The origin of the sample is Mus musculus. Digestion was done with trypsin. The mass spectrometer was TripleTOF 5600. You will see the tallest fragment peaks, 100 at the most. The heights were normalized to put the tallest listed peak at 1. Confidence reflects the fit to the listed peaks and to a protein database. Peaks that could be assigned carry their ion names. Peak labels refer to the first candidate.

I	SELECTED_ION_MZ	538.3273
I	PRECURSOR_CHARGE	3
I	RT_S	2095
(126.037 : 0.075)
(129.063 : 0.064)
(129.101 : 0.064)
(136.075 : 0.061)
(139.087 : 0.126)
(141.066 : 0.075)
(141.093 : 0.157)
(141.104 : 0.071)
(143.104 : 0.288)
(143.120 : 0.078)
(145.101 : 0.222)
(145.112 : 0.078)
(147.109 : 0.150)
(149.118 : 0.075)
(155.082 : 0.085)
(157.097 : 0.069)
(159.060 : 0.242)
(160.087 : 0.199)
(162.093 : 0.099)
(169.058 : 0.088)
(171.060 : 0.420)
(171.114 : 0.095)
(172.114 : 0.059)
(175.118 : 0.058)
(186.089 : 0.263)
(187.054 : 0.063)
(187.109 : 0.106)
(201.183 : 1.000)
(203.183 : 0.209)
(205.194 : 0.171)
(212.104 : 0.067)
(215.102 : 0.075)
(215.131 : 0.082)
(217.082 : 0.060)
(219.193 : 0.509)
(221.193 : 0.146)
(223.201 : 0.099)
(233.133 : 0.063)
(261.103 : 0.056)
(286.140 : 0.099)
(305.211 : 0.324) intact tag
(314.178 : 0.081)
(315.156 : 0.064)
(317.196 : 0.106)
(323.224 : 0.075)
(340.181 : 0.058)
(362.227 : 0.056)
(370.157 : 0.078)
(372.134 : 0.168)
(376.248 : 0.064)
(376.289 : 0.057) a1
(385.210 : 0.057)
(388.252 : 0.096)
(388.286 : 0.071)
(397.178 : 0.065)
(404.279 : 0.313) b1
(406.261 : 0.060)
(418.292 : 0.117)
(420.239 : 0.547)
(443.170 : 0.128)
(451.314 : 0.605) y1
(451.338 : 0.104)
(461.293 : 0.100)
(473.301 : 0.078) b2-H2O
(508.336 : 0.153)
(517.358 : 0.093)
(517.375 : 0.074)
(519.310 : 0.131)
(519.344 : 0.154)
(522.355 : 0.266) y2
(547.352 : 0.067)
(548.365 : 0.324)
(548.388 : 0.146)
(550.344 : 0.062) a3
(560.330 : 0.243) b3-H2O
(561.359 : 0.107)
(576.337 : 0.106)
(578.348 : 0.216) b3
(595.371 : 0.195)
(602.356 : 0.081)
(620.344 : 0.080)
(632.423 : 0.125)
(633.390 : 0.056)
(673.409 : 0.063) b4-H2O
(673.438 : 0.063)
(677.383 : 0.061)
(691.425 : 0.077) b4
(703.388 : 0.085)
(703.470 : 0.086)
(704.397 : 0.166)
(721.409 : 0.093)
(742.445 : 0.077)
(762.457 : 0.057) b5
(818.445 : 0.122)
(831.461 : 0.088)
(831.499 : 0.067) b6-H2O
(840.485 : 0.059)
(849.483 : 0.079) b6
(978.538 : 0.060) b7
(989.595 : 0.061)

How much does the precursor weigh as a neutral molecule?
Evaluating 3 × (m/z − 1.00728) gives 1611.960 Da.

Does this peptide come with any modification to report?
Yes: an iTRAQ 8-plex tag on the N-terminus and an iTRAQ 8-plex tag on K10.

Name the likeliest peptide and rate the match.
(itraq8)-VSSIASELAK(itraq8), probability 99%

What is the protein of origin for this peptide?
Golgb1 protein (Golgb1, B2RWW2), residues 1314 to 1323.

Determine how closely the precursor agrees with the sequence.
Expected m/z 538.3292; deviation -3.5 ppm.

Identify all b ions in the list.
b1, b3, b4, b5, b6 and b7.